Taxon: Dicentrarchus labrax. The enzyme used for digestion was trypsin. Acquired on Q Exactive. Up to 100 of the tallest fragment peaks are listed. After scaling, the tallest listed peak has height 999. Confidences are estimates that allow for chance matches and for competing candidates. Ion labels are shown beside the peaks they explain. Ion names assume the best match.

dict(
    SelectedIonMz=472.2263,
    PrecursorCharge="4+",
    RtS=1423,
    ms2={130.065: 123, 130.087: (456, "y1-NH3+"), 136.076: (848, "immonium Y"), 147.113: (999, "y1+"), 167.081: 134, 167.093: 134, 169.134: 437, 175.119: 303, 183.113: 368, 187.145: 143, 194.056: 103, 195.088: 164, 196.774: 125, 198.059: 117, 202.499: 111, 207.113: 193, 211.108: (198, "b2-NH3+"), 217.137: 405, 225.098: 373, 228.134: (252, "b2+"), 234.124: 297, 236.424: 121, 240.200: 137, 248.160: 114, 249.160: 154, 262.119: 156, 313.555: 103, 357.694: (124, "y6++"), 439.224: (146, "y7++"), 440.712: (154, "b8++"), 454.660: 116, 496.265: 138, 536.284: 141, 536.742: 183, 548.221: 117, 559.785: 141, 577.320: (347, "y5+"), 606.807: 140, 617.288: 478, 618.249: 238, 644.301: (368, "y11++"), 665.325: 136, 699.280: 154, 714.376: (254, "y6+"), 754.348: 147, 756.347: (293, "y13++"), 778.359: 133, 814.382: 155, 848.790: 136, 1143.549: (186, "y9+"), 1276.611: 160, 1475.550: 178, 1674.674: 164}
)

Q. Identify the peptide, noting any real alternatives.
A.
#1 LNFSHGSHEYHSETIK [99%]